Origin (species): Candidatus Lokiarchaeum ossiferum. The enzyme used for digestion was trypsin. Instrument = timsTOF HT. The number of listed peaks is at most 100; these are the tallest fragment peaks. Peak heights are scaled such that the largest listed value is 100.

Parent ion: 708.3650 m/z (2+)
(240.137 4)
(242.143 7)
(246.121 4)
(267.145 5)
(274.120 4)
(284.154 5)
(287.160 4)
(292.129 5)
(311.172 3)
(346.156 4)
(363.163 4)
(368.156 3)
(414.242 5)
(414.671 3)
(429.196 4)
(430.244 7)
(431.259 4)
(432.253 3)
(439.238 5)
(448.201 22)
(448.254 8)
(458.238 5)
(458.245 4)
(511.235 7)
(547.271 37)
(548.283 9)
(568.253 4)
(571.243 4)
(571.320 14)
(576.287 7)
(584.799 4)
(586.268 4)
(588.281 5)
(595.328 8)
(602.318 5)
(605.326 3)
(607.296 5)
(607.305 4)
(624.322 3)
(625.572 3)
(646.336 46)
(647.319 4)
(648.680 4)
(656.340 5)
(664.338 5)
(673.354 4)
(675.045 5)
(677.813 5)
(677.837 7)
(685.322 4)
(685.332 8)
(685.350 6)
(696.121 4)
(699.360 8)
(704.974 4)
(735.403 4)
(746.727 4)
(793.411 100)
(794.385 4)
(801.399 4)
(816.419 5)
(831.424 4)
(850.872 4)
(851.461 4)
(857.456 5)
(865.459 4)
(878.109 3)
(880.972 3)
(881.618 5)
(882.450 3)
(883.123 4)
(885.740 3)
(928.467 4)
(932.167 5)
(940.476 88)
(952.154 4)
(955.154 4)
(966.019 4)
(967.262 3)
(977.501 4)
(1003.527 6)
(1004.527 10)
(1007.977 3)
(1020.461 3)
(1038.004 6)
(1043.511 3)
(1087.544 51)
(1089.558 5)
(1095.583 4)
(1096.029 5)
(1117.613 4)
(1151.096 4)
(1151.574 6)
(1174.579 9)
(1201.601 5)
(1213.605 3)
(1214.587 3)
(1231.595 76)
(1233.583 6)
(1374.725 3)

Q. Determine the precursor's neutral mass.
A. Computed: 1414.715 Da. Method: (m/z − 1.00728) × 2.

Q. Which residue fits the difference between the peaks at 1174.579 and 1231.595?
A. The step is 57.016; glycine (G) has residue mass 57.021 and matches it.

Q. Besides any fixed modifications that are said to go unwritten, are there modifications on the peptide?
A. No, nothing to report.

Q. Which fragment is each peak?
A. 448.201: y4+; 547.271: y5+ +V; 646.336: y6+ +V; 793.411: y7+ +F; 940.476: y8+ +F; 1087.544: y9+ +F; 1174.579: y10+ +S; 1231.595: y11+ +G; 607.296: y11-H2O++; 664.338: y12-NH3++; 311.172: b4-H2O+; 458.238: b5-H2O+; 699.360: prec-H2O++; 274.120: internal GSF-H2O; 292.129: internal GSF; 429.196: internal VVDD

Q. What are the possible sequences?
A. ALGSFFFVVDDAK (99%)

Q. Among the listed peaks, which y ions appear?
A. y4, y5, y6, y7, y8, y9, y10 and y11.

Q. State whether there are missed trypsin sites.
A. None were missed.

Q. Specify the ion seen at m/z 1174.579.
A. Identity of m/z 1174.579: y10+ - the last 10 residues (SFFFVVDDAK), charge 1+.

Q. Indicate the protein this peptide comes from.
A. Uncharacterized protein (NEF87_001843, A0ABY6HQE2), residues 2 to 14.